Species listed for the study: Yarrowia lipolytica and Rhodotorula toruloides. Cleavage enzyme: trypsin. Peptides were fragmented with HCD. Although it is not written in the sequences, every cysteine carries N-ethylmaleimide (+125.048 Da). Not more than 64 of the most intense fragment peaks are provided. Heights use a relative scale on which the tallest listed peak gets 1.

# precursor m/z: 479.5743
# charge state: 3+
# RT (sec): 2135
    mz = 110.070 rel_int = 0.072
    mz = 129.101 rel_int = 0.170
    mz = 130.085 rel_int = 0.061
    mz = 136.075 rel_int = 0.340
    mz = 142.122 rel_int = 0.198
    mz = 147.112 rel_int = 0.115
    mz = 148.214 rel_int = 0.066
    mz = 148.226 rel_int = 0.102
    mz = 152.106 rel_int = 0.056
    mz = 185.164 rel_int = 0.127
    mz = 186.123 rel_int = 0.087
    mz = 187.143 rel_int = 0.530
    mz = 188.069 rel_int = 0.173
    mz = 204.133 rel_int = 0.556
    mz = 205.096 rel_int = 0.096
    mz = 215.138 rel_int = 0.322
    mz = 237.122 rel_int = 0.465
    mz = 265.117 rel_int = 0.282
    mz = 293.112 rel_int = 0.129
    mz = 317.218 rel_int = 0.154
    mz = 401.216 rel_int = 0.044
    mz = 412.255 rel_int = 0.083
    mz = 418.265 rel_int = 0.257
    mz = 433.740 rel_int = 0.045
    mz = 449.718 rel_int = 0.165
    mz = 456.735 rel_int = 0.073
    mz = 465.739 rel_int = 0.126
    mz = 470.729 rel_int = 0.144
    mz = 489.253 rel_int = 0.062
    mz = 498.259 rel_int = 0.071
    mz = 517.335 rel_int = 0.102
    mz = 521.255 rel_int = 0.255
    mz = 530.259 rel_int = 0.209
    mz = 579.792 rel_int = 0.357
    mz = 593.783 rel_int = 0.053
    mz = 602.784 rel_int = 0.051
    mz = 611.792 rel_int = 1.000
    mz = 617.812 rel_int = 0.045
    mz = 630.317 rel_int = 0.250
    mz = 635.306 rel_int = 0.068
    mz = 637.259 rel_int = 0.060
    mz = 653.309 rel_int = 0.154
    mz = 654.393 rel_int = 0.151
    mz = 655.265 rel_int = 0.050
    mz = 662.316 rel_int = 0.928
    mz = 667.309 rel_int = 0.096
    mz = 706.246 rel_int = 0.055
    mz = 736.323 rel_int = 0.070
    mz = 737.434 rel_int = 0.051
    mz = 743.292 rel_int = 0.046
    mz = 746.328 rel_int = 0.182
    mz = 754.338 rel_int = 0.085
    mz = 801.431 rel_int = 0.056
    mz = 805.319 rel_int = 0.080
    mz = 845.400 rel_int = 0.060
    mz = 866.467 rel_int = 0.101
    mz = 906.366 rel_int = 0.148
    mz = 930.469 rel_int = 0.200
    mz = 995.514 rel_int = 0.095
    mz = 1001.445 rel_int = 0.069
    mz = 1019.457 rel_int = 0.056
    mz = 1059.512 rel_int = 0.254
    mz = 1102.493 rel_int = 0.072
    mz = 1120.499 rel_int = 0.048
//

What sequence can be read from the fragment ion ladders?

Precursor m/z 479.5743 at 3+ works out to 1435.701 Da neutral mass.

y series read C-terminus first; origin at water plus a proton (19.018):
y1 147.112: +128.094 = K
y2 204.133: +57.021 = G
y3 317.218: +113.085 = L/I
y4 418.265: +101.047 = T
y5 517.335: +99.070 = V
y6 654.393: +137.058 = H
y7 801.431: +147.038 = M(+15.99)
y8 930.469: +129.038 = E
y9 1059.512: +129.043 = E
The last y ion falls 377.20 short of MH+, which corresponds to an open gap

b ladder as read from the N-terminus, with a proton (1.007) as the base:
b2 215.138: +214.131 = a gap consistent with L/I + T
b? 1019.457: +804.319 = an open gap
b? 1120.499: +101.042 = T
Taking water and the last b ion from MH+ leaves 298.20 = an open gap

The complement of y 1059.512 lies 163.07 from b 215.138: Y

These singly charged ions give only part of the sequence: <214.131>YEEM[+15.9949]HVTLGK. Each L may be isoleucine.

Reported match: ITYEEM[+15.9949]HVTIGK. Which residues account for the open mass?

The gap of 214.131 is IT, calculated 214.132.
Calculated mass 1435.702 Da; observed 1435.701 Da.

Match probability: 99%
What each peak is: 147.11 (y1), 204.13 (y2), 317.22 (y3), 418.27 (y4), 517.34 (y5), 654.39 (y6), 801.43 (y7), 401.22 (y7²⁺), 930.47 (y8), 465.74 (y8²⁺), 1059.51 (y9), 530.26 (y9²⁺), 611.79 (y10²⁺), 662.32 (y11²⁺), 215.14 (b2), 1019.46 (b8), 1120.50 (b9), 129.10 (y1-H2O), 130.09 (y1-NH3), 186.12 (y2-H2O), 737.43 (y7-CH4SO), 866.47 (y8-CH4SO), 433.74 (y8-CH4SO²⁺), 456.74 (y8-H2O²⁺), 995.51 (y9-CH4SO), 498.26 (y9-CH4SO²⁺), 521.26 (y9-H2O²⁺), 579.79 (y10-CH4SO²⁺), 602.78 (y10-H2O²⁺), 630.32 (y11-CH4SO²⁺), 653.31 (y11-H2O²⁺), 1001.45 (b8-H2O), 1102.49 (b9-H2O), 187.14 (a2), 237.12 (internal TY-CO), 265.12 (internal TY), 293.11 (internal YE), 110.07 (immonium H), 136.08 (immonium Y)